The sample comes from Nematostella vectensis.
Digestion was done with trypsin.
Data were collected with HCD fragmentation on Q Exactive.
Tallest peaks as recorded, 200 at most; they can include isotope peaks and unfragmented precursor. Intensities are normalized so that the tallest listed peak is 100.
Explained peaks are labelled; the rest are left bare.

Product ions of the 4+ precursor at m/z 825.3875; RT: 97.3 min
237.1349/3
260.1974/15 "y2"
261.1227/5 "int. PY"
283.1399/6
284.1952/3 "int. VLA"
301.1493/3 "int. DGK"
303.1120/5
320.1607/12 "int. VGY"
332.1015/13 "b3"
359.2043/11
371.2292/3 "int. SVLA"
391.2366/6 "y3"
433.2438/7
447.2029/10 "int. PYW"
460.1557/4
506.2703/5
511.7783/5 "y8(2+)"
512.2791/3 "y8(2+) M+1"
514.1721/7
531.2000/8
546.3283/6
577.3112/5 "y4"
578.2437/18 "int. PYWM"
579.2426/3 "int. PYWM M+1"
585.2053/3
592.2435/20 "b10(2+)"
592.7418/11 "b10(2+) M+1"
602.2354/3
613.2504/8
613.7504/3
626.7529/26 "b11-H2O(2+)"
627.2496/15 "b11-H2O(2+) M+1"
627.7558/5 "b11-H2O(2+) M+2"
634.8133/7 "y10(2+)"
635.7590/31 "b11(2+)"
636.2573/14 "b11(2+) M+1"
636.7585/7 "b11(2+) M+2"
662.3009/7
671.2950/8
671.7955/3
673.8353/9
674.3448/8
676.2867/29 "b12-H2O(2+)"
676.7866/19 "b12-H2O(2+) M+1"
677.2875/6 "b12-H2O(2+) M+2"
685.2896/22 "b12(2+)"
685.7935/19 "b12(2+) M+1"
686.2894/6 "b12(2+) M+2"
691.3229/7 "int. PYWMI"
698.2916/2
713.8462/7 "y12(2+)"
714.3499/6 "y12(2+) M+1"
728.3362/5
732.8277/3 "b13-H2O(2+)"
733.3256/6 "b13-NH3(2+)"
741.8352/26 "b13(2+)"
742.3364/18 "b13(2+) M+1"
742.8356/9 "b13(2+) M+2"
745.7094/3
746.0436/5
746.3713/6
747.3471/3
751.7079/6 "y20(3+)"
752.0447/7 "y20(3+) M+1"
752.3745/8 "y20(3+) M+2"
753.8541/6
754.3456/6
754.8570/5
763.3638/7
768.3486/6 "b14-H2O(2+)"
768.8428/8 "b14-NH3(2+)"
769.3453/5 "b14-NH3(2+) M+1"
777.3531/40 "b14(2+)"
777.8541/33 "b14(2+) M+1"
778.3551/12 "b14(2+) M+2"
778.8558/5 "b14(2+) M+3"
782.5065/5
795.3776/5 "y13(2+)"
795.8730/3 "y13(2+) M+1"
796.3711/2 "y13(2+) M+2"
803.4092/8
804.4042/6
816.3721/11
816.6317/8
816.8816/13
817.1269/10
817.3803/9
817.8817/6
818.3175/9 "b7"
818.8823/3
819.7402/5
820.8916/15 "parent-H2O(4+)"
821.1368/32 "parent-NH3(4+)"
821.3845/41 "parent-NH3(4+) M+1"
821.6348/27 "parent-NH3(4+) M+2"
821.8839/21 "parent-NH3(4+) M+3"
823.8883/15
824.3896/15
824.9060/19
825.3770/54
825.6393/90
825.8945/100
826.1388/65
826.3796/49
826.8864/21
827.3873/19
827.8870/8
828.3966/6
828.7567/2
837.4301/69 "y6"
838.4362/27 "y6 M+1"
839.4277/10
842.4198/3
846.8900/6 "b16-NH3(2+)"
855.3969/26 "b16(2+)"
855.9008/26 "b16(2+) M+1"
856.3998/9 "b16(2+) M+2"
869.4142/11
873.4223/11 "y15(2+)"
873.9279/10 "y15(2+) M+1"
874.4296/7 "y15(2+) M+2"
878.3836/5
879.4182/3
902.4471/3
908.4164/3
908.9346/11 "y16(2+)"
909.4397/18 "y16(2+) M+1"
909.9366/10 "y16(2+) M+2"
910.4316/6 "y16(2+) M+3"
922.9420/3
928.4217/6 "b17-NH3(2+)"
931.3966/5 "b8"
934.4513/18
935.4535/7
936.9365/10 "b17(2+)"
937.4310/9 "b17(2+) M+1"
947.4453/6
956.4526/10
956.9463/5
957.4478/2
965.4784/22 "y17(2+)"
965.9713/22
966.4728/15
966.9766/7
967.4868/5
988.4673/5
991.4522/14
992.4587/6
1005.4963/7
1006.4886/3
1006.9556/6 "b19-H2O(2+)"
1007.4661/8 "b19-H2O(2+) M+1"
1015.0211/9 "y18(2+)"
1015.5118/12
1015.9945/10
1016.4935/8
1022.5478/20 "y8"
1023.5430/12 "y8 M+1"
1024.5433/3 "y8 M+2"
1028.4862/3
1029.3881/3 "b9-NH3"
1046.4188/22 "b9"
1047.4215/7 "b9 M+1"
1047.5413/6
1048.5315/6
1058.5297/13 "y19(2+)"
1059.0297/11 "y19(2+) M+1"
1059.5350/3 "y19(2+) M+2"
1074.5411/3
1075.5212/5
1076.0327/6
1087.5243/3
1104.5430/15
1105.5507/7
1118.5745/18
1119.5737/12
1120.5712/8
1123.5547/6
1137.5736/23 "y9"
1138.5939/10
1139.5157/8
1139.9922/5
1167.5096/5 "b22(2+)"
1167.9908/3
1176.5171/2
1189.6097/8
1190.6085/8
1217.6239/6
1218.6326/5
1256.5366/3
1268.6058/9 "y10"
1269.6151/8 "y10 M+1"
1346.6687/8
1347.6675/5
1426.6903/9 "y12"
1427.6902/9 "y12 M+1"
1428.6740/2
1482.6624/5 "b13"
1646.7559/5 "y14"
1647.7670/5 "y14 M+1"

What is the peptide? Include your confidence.
C[Carbamidomethyl]GNKNEDLDHSVLAVGYGTMDGKPYWMIK, probability 0.99

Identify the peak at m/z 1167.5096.
Identity of m/z 1167.5096: b22(2+) - the first 22 residues (CGNKNEDLDHSVLAVGYGTMDG), charge 2+.